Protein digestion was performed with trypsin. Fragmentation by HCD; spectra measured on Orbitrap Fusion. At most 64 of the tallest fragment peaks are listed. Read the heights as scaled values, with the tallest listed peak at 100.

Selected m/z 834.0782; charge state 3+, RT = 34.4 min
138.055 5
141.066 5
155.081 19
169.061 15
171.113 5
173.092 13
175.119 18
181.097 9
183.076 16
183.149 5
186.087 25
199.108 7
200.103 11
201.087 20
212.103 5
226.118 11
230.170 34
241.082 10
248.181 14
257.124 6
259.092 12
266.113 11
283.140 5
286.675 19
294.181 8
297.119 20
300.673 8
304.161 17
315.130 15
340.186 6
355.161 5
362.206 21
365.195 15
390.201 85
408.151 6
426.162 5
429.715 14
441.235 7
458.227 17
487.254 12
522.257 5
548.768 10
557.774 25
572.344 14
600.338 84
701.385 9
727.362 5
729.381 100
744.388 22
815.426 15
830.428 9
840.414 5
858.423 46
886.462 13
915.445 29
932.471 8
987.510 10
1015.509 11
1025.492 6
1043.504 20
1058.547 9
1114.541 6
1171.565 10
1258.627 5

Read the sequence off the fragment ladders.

The precursor's neutral mass is 2499.213 Da, given m/z 834.0782 and charge 3+.

With water plus a proton (19.018) as the starting point, the y ladder from the C-terminus reads:
y1 175.119: +156.101 = R
y2 304.161: +129.042 = E
y? 744.388: +440.227 = residues left unassigned
y? 815.426: +71.038 = A
y? 886.462: +71.036 = A
y? 987.510: +101.048 = T
y? 1058.547: +71.037 = A
y? 1258.627: +200.080 = a mass that would fit A + E
Remaining mass between the last y ion and MH+: 1241.59 = residues left unassigned

b series (read from the N-terminus; start 1.007, a proton):
b1 390.201: +389.194 = C(+57.02) with the terminal +229.16
b2 487.254: +97.053 = P
b3 600.338: +113.084 = L/I
b4 729.381: +129.043 = E
b5 858.423: +129.042 = E
b6 915.445: +57.022 = G
b7 1043.504: +128.059 = Q
b8 1114.541: +71.037 = A
b9 1171.565: +57.024 = G

b 1171.565 plus y 1258.627 differs from the neutral mass plus two protons by 71.04 = A

Putting the steps together: [TMT6plex]-C[Carbamidomethyl]PLEEGQAGA<200.080>ATAA<440.227>ER. This is not a full sequence. L = Leu or Ile.

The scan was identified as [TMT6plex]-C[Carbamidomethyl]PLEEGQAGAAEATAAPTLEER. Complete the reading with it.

200.080 = AE (calculated 200.080)
440.227 = PTLE (calculated 440.227)
Calculated mass 2499.211 Da; observed 2499.213 Da.

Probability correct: 0.99
Labelled peaks: 155.081 [int AT-H2O], 171.113 [int PT-CO], 173.092 [int AT], 175.119 [y_1], 181.097 [int PT-H2O], 183.076 [int AE-H2O], 186.087 [int GQ], 199.108 [int PT], 200.103 [int QA], 201.087 [int AE], 230.170 [whole tag], 241.082 [int EE-H2O], 257.124 [int GQA], 259.092 [int EE], 297.119 [int EGQ-H2O], 304.161 [y_2], 315.130 [int EGQ], 340.186 [int PLE], 362.206 [a_1], 390.201 [b_1], 441.235 [int PTLE], 487.254 [b_2], 572.344 [a_3], 600.338 [b_3], 701.385 [a_4], 727.362 [y_6-NH3], 729.381 [b_4], 744.388 [y_6], 815.426 [y_7], 830.428 [a_5], 840.414 [b_5-H2O], 858.423 [b_5], 886.462 [y_8], 915.445 [b_6], 987.510 [y_9], 1015.509 [a_7], 1025.492 [b_7-H2O], 1043.504 [b_7], 1058.547 [y_10], 1114.541 [b_8], 1171.565 [b_9], 1258.627 [y_12]